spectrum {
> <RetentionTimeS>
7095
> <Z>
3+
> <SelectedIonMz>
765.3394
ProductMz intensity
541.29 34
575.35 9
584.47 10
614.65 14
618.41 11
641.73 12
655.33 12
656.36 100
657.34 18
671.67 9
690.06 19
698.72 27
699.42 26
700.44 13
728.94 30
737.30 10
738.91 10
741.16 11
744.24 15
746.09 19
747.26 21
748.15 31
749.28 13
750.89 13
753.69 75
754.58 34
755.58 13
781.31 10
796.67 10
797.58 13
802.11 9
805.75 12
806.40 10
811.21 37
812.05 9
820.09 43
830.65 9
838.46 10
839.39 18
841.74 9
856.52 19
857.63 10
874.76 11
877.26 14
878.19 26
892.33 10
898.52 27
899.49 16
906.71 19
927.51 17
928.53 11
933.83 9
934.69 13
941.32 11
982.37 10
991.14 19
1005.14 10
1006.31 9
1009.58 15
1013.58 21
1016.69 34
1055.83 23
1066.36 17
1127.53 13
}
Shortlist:
1. FDFSHFGPMTNDEIDQVER[Label:13C(6)15N(4)]	very high, 99%
Mods: a heavy SILAC label on R19
Elemental formula: C94[13C]6H142N22[15N]4O34S
Calculated monoisotopic mass: 2292.9985 Da
Precursor error: -0.9 ppm
Share of listed intensity explained: 31%
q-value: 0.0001
Precursor neutral mass: 2292.996 Da
Stretches of unproven order: F1-D2, F3-F6, P8-T10, E13-I14, Q16-V17, E18-R19
Annotated peaks:
mz,ion
541.29,y4
584.47,b10++
656.36,y5
657.34,y5 iso1
728.94,y12++
781.31,b6
820.09,b14++
838.46,b7
898.52,y7
991.14,b17++
1013.58,y8
1016.69,y17++
1127.53,y9

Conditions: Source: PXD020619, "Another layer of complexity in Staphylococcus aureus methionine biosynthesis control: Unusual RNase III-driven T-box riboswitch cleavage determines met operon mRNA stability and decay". The biological material was derived from Staphylococcus aureus subsp. aureus str. Newman. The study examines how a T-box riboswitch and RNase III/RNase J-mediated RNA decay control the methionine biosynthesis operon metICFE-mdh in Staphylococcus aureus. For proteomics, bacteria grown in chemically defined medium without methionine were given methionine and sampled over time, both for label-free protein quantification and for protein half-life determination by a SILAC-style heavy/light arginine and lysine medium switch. The protease used was trypsin. Fragmentation was done with CID. Fragment m/z values are accurate only to about 0.5.